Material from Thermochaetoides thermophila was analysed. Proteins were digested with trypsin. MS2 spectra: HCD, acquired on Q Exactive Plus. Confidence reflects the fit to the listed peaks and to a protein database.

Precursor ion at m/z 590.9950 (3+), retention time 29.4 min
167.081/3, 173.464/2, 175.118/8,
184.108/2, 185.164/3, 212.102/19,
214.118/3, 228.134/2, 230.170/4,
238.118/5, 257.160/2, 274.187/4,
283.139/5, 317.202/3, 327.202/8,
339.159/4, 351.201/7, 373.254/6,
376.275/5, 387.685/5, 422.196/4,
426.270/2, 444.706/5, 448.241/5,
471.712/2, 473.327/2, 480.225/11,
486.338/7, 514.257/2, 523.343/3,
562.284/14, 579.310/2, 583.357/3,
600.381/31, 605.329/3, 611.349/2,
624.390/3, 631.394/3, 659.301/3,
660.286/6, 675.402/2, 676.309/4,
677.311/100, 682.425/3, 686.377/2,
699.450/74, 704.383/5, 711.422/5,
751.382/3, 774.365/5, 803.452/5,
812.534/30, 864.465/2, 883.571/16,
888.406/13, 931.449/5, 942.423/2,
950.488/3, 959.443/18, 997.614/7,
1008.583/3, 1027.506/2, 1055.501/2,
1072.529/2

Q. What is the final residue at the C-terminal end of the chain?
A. Arginine [R].

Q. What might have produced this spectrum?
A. (tmt)-SMNDPNAIVNLVVR
Chance of being right: 99%

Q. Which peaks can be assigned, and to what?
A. 677.311 is b(4); 699.450 is y(6); 600.381 is y(5); 812.534 is y(7); 212.102 is int. PN; 959.443 is b(7); 883.571 is y(8); 562.284 is b(3); 888.406 is b(6); 175.118 is y(1); 327.202 is int. IVN; 486.338 is y(4); 997.614 is y(9); 373.254 is y(3); 660.286 is b(4)-NH3; 283.139 is int. PNA; 448.241 is b(2); 774.365 is b(5); 931.449 is a(7); 230.170 is whole tag; 274.187 is y(2); 659.301 is b(4)-H2O; 214.118 is int. VN; 317.202 is b(1); 682.425 is y(6)-NH3; 583.357 is y(5)-NH3; 257.160 is y(2)-NH3; 426.270 is int. VNLV; 184.108 is int. PN-CO; 1072.529 is b(8); 1055.501 is b(8)-NH3; 942.423 is b(7)-NH3; 228.134 is int. NL

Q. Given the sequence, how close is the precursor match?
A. The deviation from the calculated m/z of 590.9960 is -1.6 ppm.

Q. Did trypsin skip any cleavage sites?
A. The peptide contains none.